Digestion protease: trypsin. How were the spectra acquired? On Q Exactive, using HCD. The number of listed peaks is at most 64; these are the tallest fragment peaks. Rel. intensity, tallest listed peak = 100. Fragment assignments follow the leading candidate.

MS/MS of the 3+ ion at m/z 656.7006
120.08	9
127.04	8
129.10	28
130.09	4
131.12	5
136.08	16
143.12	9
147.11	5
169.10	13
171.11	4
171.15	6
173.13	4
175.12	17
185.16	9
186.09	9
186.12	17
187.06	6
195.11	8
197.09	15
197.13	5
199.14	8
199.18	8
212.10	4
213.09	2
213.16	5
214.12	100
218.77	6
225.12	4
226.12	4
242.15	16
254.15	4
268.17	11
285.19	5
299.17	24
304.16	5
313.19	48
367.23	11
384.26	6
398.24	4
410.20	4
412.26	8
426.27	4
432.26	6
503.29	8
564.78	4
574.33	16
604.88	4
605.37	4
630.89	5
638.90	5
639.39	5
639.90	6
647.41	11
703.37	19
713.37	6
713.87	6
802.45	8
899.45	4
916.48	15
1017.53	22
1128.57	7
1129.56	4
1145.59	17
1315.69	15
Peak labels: 175.12 is y1 +R, 304.16 is y2 +E, 432.26 is y3 +K, 503.29 is y4 +A, 574.33 is y5 +A, 703.37 is y6 +E, 802.45 is y7 +V, 916.48 is y8 +N, 1017.53 is y9 +T, 1145.59 is y10 +Q, 1315.69 is y12 +GI, 214.12 is b2 +VN, 313.19 is b3 +V, 412.26 is b4 +V, 899.45 is y8-17, 1128.57 is y10-17, 564.78 is y10-17^2, 713.37 is y13-18^2, 713.87 is y13-17^2, 197.09 is b2-17, 186.12 is a2, 285.19 is a3, 384.26 is a4, 143.12 is internal GI-28, 171.11 is internal GI, 171.15 is internal VV-28, 185.16 is internal VI-28, 186.09 is internal QG, 199.14 is internal VV, 213.16 is internal VI, 242.15 is internal IQ, 299.17 is internal IQG, 398.24 is internal VIQG
Assignment: VNVVIQGIQTNVEAAKER
Estimated confidence: confident, 99%
Other candidates: none
Molecular formula: C84H146N26O28 | Backbone bonds with an ion: 14 of 17 | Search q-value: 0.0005 | Observed mass: 1967.080 Da | Stretches of unproven order: V1-N2, I5-Q6, G7-I8